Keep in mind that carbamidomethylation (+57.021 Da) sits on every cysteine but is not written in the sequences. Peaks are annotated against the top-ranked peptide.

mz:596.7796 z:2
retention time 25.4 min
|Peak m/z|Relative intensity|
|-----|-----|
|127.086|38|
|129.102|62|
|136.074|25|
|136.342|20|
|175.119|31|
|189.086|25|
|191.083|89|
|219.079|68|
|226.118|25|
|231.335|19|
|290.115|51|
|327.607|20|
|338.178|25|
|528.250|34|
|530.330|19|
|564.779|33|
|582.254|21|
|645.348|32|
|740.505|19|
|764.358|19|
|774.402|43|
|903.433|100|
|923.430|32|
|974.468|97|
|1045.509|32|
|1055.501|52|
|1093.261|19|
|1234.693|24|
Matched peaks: 175.119 is y1 +R | 530.330 is y4 +EIL | 645.348 is y5 +D | 774.402 is y6 +E | 903.433 is y7 +E | 974.468 is y8 +A | 1045.509 is y9 +A | 219.079 is b2 +M[+15.9949]A | 290.115 is b3 +A | 226.118 is b3-CH4SO | 191.083 is a2 | 564.779 is prec-CH4SO++
Call: M[+15.9949]AAEEDEILR
Est. probability: 0.99
Modified residues: oxidation on M1; Mass error: +0.4 ppm; Share of listed intensity explained: 58%; Cleavages seen: 7 of 9; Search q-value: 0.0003; Protein: Protein bicaudal D homolog (bicd-1, V6CJ04); Protein's organism: Caenorhabditis elegans; Neutral mass: 1191.545 Da

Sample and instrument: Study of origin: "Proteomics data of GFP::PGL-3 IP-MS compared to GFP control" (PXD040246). The sample material stems from Caenorhabditis elegans. Recorded for this sample: material: embryos; treatment: heat stress (26 °C); extract: GFP-Trap immunoprecipitation. Proteins were digested with trypsin. The instrument was Orbitrap Exploris 480, and the fragmentation method was HCD.